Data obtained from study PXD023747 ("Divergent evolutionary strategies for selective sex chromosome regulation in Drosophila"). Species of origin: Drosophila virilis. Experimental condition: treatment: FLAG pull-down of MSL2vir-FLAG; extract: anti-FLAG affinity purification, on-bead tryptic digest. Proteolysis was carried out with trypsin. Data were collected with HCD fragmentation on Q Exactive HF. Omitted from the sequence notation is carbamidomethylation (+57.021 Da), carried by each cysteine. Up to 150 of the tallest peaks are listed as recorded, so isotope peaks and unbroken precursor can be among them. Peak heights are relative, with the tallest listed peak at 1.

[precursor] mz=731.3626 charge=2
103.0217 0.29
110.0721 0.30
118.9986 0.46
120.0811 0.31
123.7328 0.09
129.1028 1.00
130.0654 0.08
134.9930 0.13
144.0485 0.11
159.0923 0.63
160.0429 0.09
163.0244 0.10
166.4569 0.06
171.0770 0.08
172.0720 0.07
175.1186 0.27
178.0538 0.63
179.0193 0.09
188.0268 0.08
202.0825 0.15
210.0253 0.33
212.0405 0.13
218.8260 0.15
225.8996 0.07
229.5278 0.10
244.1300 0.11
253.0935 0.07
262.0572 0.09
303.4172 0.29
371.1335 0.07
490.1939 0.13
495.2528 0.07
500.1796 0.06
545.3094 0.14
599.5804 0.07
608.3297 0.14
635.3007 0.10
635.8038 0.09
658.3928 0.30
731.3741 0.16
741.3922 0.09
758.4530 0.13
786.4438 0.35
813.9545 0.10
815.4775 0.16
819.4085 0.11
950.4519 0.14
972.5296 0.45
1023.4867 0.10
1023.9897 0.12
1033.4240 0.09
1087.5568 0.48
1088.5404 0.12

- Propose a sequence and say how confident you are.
  MDKDWQLQIER, confident, 99%

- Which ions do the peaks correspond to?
  159.09,immonium W
1087.56,y8
972.53,y7
786.44,y6
658.39,y5
175.12,y1
608.33,y9²⁺
545.31,y4
490.19,b4
635.30,b10-H2O²⁺
635.80,b10-H2O²⁺ M+1

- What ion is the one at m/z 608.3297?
  The ion observed at m/z 608.3297 is y9²⁺. It represents the last 9 residues (KDWQLQIER), charge 2+.

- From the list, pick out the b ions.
  b4.

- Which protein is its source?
  GTP-binding nuclear protein (Dvir\GJ16931, B4M768), residues 189 to 199.

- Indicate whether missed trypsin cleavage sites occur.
  Yes; the enzyme missed 1, after K3.